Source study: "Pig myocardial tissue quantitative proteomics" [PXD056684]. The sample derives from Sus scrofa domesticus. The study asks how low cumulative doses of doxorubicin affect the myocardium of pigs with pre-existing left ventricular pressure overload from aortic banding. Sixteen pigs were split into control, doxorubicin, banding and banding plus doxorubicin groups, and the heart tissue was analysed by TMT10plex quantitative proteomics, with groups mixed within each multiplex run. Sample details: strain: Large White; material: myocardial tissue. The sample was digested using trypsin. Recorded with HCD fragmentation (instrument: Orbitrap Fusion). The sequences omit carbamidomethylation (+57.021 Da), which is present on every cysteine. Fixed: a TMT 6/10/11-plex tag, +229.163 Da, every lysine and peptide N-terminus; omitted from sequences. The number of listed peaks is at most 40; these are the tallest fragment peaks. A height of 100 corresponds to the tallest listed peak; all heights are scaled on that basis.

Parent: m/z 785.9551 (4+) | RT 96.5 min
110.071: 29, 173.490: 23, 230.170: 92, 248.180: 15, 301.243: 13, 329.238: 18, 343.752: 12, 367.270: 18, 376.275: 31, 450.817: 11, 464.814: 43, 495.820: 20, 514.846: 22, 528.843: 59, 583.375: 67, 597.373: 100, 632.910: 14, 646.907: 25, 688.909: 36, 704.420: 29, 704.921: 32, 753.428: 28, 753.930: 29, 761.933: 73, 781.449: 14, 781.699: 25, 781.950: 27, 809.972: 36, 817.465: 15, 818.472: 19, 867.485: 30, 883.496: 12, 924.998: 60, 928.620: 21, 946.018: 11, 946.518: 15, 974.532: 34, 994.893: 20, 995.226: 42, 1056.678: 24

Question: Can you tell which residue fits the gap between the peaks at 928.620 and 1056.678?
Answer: The separation is 128.058, consistent with glutamine (Q) at residue mass 128.059.

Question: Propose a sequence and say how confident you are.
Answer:
* VKLEQHVDDLEGSLEQEKK | 0.99

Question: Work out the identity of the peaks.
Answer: {"376.275": "y1", "367.270": "y2 2+", "495.820": "y4 2+", "688.909": "y8 2+", "753.428": "y9 2+", "809.972": "y10 2+", "867.485": "y11 2+", "924.998": "y12 2+", "974.532": "y13 2+", "329.238": "b1", "343.752": "b2 2+", "928.620": "b4", "464.814": "b4 2+", "1056.678": "b5", "528.843": "b5 2+", "597.373": "b6 2+", "646.907": "b7 2+", "704.420": "b8 2+", "761.933": "b9 2+", "818.472": "b10 2+", "946.018": "b13-H2O 2+", "946.518": "b13-NH3 2+", "301.243": "a1", "781.449": "parent-H2O 4+", "781.699": "parent-NH3 4+", "110.071": "immonium H", "230.170": "intact tag", "704.921": "b8 2+ isotope", "753.930": "y9 2+ isotope", "781.950": "parent-NH3 4+ isotope"}

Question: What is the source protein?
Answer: Myosin-7 (MYH7, P79293), residues 1025 to 1043 (not unique: other genes encoding it, 15).

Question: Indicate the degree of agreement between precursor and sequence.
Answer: That is an error of +0.4 ppm, since the calculated m/z is 785.9548.